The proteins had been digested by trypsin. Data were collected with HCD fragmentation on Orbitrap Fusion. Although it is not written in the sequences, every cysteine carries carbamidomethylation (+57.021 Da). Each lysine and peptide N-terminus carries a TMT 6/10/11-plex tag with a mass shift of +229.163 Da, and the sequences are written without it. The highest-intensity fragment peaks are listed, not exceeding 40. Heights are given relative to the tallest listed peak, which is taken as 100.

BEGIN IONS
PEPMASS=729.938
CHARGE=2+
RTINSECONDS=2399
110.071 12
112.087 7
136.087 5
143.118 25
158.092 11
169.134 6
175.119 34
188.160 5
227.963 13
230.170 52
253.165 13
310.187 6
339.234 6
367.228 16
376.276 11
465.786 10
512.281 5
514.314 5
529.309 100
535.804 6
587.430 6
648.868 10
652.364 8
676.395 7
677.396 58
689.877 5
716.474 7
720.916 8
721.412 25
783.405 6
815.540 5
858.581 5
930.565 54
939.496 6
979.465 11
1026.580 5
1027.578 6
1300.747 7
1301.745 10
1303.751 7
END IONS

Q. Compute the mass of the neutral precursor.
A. With 1.00728 as the proton mass, (m/z − 1.00728) × 2 = 1457.861 Da.

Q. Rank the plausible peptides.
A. KEVDPVTGR (prob. 99%)

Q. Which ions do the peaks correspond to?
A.
175.119,y1 +R
529.309,y5
587.430,b1 +K
716.474,b2 +E
815.540,b3 +V
930.565,b4 +D
465.786,b4++
514.314,b5++ +P
158.092,y1-NH3
512.281,y5-NH3
112.087,immonium R-NH3
230.170,cleaved tag

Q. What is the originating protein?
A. ADP-ribosylation factor-like protein 6-interacting protein 4 (CG18428-RA, C9QP01), residues 97 to 105 (shared; other genes: 1).

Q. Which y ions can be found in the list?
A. y1 and y5.

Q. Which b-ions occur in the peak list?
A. b1, b2, b3, b4 and b5.

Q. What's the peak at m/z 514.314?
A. That's b5++ at m/z 514.314, in other words the first 5 residues (KEVDP), charge 2+.